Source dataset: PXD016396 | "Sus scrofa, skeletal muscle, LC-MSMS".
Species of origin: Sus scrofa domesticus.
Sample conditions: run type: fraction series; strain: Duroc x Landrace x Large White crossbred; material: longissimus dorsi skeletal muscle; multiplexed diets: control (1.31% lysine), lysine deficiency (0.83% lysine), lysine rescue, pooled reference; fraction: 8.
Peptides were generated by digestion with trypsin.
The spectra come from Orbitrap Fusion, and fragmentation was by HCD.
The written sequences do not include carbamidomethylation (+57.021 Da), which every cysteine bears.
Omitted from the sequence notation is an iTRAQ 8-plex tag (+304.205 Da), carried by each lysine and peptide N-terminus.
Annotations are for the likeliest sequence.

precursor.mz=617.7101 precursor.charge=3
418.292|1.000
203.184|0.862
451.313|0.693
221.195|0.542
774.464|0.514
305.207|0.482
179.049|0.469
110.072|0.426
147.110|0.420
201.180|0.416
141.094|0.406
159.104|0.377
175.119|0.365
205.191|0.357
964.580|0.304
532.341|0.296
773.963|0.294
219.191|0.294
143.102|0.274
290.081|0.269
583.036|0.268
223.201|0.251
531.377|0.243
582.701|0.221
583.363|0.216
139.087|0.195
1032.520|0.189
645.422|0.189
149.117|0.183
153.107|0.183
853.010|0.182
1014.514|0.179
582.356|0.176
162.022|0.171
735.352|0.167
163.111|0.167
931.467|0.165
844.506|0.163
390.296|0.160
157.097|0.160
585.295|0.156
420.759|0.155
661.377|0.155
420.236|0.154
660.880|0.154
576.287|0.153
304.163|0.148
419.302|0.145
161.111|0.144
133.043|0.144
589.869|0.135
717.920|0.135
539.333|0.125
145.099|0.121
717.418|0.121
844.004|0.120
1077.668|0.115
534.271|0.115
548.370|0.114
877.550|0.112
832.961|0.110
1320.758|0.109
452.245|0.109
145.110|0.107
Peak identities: y1 +R (175.119), y5 (877.550), y6 +S (964.580), y7 +L (1077.668), y7 2+ (539.333), y9 +NE (1320.758), y9 2+ (660.880), y10 2+ +I (717.418), b1 +L (418.292), b2 +I (531.377), b3 +N (645.422), b4 +E (774.464), a1 (390.296), y9 2+ isotope (661.377), y10 2+ isotope (717.920)
Peptide: LINELSAQKAR - secure
Modifications: only the fixed ones | Molecular formula: C67[13C]14H143N23[15N]2O23 | Precursor error: -6.2 ppm | Precursor neutral mass: 1850.108 Da